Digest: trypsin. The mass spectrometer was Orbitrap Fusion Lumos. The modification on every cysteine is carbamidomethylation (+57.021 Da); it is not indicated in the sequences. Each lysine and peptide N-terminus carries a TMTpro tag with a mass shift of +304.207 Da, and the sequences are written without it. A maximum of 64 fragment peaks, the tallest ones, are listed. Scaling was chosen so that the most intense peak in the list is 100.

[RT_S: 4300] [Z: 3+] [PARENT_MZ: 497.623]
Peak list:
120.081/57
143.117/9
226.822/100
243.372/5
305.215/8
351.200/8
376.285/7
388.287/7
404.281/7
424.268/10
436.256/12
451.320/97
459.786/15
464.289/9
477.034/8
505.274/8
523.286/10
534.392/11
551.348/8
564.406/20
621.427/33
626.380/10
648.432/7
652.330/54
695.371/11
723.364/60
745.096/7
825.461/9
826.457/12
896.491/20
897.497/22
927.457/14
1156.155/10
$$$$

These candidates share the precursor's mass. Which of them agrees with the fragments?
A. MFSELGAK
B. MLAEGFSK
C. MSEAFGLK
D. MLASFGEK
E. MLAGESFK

C, peptide MSEAFGLK.

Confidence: 0.99
Fragment annotation: Imm-F at 120.081; tag ion at 305.215; b1 at 436.256; y1 at 451.320; b2-18 at 505.274; b2 at 523.286; y2 at 564.406; y3 at 621.427; b3 at 652.330; a4 at 695.371; b4 at 723.364; b6 at 927.457